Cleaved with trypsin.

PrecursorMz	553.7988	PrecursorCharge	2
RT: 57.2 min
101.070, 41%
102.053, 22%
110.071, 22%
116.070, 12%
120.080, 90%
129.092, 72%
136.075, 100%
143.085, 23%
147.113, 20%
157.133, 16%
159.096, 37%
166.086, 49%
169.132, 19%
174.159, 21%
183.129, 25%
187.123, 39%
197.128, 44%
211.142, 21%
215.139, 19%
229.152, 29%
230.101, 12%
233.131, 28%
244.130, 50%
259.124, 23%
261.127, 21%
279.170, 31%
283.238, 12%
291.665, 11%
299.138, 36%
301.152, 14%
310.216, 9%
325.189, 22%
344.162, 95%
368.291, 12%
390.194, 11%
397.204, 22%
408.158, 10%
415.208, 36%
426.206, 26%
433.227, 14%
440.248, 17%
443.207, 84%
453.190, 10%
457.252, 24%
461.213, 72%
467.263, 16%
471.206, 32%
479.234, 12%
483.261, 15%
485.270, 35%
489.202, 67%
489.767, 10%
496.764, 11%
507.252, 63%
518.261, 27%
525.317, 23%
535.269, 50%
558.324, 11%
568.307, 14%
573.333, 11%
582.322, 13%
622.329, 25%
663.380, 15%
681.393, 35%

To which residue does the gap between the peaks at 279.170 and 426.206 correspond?
Observed difference: 147.036. Matching residue: methionine (M) with oxidation. Residue mass: 147.035.

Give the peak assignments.
101.070 is immonium Q, 120.080 is immonium F, 166.086 is y1, 197.128 is b2-H2O, 215.139 is b2, 279.170 is y2, 301.152 is internal TQA, 325.189 is b3-H2O, 344.162 is internal PVM(+15.99), 397.204 is b4-NH3, 426.206 is y3, 467.263 is b5-H2O, 485.270 is b5, 558.324 is y5-CH4SO, 582.322 is b6, 622.329 is y5, 663.380 is b7-H2O, 681.393 is b7

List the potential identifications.
LTQAAPVM(+15.99)LF [99%]

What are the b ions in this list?
b2, b5, b6 and b7.

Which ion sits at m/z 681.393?
It is b7 at m/z 681.393: the first 7 residues (LTQAAPV), charge 1+.